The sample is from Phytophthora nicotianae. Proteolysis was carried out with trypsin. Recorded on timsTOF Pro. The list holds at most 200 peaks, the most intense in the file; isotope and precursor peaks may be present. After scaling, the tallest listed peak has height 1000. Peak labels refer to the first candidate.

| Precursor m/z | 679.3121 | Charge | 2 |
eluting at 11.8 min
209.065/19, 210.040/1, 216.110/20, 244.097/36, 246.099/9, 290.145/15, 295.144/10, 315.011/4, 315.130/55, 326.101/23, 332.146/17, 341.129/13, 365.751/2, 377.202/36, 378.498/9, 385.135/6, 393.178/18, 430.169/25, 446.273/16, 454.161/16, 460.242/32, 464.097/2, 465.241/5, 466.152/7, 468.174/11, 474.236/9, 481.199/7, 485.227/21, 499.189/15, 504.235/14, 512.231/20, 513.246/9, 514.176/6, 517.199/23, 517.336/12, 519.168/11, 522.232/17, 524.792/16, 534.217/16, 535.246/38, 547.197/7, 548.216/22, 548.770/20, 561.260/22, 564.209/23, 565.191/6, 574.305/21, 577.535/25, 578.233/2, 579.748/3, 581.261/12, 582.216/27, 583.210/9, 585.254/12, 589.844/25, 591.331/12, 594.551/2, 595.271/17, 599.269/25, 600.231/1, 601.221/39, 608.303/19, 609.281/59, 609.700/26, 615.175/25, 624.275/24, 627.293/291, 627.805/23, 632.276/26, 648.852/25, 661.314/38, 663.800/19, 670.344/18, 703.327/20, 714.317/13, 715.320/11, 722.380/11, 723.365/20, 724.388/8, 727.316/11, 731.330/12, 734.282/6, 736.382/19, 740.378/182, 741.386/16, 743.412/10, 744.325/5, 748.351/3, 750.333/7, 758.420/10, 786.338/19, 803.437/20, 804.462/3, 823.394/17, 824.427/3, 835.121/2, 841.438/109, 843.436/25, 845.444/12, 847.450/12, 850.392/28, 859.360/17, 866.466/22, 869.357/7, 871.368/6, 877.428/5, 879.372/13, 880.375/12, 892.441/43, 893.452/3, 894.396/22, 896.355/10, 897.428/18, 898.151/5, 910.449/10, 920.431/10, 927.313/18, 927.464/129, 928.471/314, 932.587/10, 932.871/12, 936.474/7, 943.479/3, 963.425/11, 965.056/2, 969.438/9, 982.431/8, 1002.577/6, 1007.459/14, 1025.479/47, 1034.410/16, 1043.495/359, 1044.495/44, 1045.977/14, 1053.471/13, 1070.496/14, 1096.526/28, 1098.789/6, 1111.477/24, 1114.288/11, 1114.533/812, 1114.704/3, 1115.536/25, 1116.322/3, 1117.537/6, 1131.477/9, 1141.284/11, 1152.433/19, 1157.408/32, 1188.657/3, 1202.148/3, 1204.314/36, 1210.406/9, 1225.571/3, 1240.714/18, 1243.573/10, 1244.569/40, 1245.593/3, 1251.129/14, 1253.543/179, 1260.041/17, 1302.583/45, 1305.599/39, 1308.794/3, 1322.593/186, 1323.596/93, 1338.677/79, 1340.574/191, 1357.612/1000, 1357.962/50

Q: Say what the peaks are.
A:
377.202,y3 +TEK
627.293,y5 +YS
740.378,y6 +L
841.438,y7 +T
928.471,y8 +S
1043.495,y9 +D
1114.533,y10 +A
1243.573,y11 +E
244.097,b2 +NE
315.130,b3 +A
517.199,b5 +DS
731.330,b7 +TL
894.396,b8 +Y
609.281,y5-H2O
722.380,y6-H2O
723.365,y6-NH3
910.449,y8-H2O
1025.479,y9-H2O
513.246,y9-H2O²⁺
1096.526,y10-H2O
548.770,y10-H2O²⁺
1225.571,y11-H2O
499.189,b5-H2O
600.231,b6-H2O
601.221,b6-NH3
963.425,b9-H2O
703.327,a7
465.241,internal STLY
481.199,internal YSTE
741.386,y6 13C
1044.495,y9 13C
1115.536,y10 13C

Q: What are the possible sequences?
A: NEADSTLYSTEK
Conf.: very high, 99%
Alternative assignments: nothing close

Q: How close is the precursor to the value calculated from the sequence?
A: Error in ppm: +3.8 (calculated m/z 679.3095).

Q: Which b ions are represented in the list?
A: b2, b3, b5, b7 and b8.

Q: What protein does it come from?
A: Chaperone dnaK (AM587_10010429, W2HXT6), residues 555 to 566; number of other genes with the same peptide: 1.

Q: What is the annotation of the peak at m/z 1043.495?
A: The peak at m/z 1043.495 is the ion y9, which here means the last 9 residues (DSTLYSTEK), charge 1+.